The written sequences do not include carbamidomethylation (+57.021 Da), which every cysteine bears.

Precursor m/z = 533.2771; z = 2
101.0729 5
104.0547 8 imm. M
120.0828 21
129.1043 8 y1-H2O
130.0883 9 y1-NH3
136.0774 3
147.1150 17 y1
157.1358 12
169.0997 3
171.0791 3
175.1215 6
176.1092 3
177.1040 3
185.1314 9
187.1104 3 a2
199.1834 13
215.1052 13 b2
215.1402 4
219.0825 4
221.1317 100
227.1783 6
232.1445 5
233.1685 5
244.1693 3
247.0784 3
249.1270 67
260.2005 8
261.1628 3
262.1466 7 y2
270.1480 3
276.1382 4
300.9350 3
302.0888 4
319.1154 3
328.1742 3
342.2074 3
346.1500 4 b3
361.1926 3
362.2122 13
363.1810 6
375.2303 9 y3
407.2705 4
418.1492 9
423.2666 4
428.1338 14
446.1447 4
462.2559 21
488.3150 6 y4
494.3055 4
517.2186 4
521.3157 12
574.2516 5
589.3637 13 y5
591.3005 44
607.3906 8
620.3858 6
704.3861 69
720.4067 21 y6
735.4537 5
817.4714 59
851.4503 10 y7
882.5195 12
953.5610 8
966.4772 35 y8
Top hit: VN[Deamidated]MMTLLDK (confidence 0.99)
Modifications: deamidation on N2; Elemental formula: C45H80N10O15S2; Calculated monoisotopic mass: 1064.5246 Da; Protein: Fructose-specific PTS enzymes: IIB component (levE, A0A2X0QLZ7); Residues: 151-159; Neutral mass: 1064.540 Da; Order not fixed by the main ion series: none

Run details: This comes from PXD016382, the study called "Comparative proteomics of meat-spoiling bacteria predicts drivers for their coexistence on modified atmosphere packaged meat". Sample details: material: bacterial cells; medium: meat simulation medium; time: exponential growth phase. Enzymatic digestion was performed using trypsin. Instrument used: Q Exactive HF-X. Fragmentation used: HCD.